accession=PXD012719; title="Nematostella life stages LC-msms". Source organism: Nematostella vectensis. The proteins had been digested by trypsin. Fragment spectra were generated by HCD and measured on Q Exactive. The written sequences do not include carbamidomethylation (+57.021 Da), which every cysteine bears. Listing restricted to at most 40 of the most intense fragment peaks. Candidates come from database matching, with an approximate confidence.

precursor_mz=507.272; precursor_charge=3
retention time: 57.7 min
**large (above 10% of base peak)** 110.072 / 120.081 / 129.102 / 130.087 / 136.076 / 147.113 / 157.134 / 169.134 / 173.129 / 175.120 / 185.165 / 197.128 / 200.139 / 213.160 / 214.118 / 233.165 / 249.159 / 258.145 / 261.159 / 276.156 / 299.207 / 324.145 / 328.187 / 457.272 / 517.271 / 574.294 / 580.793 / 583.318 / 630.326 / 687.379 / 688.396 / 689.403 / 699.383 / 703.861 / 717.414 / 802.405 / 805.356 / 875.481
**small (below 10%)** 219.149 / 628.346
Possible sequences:
#1 IFVGGLKPETSDEK (90%)
Molecular formula: C68H110N16O23 | Cleavages seen: 6 of 13 | Source protein: RRM domain-containing protein (NEMVEDRAFT_v1g233029, A7SCX6) | Protein's organism: Nematostella vectensis | Neutral mass: 1518.794 Da | Order taken from the database: G4-K7, P8-D12
Fragment annotation:
129.102 y(1)-H2O
120.081 immonium F
233.165 a(2)
805.356 y(7)
630.326 y(12)^2
580.793 y(11)^2
261.159 b(2)
147.113 y(1)
258.145 y(2)-H2O
130.087 y(1)-NH3
276.156 y(2)
299.207 internal GLK
703.861 y(13)^2
214.118 internal VGG